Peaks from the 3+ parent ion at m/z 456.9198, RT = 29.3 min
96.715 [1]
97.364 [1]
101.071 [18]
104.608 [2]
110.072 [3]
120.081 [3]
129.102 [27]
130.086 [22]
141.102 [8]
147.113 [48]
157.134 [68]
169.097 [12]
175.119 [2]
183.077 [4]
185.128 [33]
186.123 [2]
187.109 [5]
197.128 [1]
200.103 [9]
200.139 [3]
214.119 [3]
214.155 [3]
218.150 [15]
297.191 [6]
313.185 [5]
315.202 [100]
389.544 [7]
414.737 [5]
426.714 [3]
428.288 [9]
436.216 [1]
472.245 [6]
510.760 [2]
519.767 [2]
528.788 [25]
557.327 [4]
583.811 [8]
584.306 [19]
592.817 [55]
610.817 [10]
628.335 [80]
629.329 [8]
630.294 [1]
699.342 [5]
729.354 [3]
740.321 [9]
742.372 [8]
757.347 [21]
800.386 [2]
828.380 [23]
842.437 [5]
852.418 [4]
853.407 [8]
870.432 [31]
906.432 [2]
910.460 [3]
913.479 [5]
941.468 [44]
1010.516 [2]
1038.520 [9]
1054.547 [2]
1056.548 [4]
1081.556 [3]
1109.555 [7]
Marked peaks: 147.113 = y1 | 218.150 = y2 | 315.202 = y3 | 428.288 = y4 | 557.327 = y5 | 414.737 = y7(2+) | 472.245 = y8(2+) | 528.788 = y9(2+) | 592.817 = y10(2+) | 628.335 = y11(2+) | 185.128 = b2 | 313.185 = b3 | 941.468 = b8 | 1054.547 = b9 | 129.102 = y1-H2O | 130.086 = y1-NH3 | 200.139 = y2-H2O | 297.191 = y3-H2O | 583.811 = y10-H2O(2+) | 584.306 = y10-NH3(2+) | 157.134 = a2 | 913.479 = a8 | 141.102 = int(PA-CO) | 169.097 = int(PA) | 200.103 = int(AQ) | 101.071 = imm Q
Top hit: LAQIDRDEIPAK - 99%
Modifications: none
Chemical formula: C59H101N17O20
Calculated mass: 1367.7409 Da
Error: -2.4 ppm
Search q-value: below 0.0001
From protein: Toxic anion resistance family protein (Pden_2951, A1B691)
Position in protein: 194-205
Taxon: Paracoccus denitrificans
Neutral mass: 1367.738 Da

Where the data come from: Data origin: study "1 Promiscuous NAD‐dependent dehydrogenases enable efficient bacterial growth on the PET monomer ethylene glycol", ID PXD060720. organism=Paracoccus denitrificans SD1. Recorded for this sample: material: cells. The digest was prepared with trypsin. The instrument was Orbitrap Exploris 480, and the fragmentation method was HCD.